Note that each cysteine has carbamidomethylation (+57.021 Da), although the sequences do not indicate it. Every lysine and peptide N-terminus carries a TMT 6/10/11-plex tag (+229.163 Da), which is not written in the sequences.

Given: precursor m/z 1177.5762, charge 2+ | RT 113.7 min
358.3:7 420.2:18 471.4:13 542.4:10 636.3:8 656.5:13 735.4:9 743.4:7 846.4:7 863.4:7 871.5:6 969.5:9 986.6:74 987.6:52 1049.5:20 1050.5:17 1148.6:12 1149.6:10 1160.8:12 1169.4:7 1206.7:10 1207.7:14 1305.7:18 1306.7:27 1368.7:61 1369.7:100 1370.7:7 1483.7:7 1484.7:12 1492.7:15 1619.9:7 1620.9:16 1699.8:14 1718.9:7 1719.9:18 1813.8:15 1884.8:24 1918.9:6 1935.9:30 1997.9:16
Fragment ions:
ion	m/z
y3 +MNR	420.2
y5 +TD	636.3
y6 +V	735.4
y7 +Q	863.4
y8 +W	1049.5
y9 +V	1148.6
y11 +GY	1368.7
y12 +D	1483.7
b1 +Q	358.3
b2 +I	471.4
b3 +A	542.4
b4 +N	656.5
b5 +S	743.4
b6 +Q	871.5
b7 +D	986.6
b9 +GY	1206.7
b10 +V	1305.7
b12 +WQ	1619.9
b13 +V	1718.9
y7-NH3	846.4
b7-NH3	969.5
precursor-NH3++	1169.4
b7 iso1	987.6
y9 iso1	1149.6
Interpretation: QIANSQDGYVWQVTDMNR
ID confidence: 99%
PTMs: only the fixed ones; Error: +2.3 ppm; Intensity explained: 54%; Cleavages seen: 13 of 17; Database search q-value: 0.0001; Neutral mass: 2353.138 Da; Order taken from the database: G8-Y9, T14-D15, M16-R18

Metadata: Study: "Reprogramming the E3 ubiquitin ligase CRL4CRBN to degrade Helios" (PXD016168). In terms of species, the sample is from Homo sapiens. Digestion enzyme: trypsin. Fragmentation: CID; instrument: Orbitrap Fusion Lumos. The fragment scans are low resolution (about ±0.5 m/z).